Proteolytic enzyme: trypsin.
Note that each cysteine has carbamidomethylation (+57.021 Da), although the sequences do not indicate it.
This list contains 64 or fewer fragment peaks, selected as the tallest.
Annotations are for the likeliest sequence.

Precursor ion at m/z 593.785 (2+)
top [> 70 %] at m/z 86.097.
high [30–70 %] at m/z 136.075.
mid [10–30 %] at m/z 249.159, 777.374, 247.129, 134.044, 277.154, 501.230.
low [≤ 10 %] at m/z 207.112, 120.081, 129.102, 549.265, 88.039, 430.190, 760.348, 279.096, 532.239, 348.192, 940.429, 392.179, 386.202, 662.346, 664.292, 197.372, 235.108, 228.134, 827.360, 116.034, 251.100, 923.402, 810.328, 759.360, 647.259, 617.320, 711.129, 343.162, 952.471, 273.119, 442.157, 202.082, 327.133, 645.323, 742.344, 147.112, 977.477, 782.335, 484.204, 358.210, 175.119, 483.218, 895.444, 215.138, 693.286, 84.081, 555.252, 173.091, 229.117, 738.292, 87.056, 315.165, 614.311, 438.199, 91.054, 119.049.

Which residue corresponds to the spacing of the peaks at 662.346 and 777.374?
Gap 115.028: aspartate (D), residue mass 115.027.

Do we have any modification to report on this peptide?
No modification to report.

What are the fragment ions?
134.04 is y1+ +D; 247.13 is y2+ +I; 277.15 is b2+ +YI; 348.19 is b3+ +A; 549.27 is b5+ +SN; 662.35 is b6+ +L; 777.37 is b7+ +D; 940.43 is b8+ +Y; 116.03 is y1-H2O+; 229.12 is y2-H2O+; 392.18 is y3-H2O+; 532.24 is b5-NH3+; 645.32 is b6-NH3+; 759.36 is b7-H2O+; 760.35 is b7-NH3+; 923.40 is b8-NH3+; 249.16 is a2+; 202.08 is internal-SN; 228.13 is internal-NL; 251.10 is internal-DY-CO; 273.12 is internal-ASN; 279.10 is internal-DY; 315.17 is internal-SNL; 343.16 is internal-NLD; 386.20 is internal-IASN; 430.19 is internal-SNLD; 86.10 is immonium L/I; 87.06 is immonium N; 88.04 is immonium D; 136.08 is immonium Y

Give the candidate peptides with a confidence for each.
YIASNLDYID
ID confidence: very high, 99%

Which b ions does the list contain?
b2, b3, b5, b6, b7 and b8.

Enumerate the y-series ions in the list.
y1 and y2.

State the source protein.
Calcineurin-like phosphoesterase domain-containing protein (SMACR_01344, A0A8S8ZXE6), residues 151 to 160.

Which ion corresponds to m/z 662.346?
The annotation at m/z 662.346 is b6+, which stands for the first 6 residues (YIASNL), charge 1+.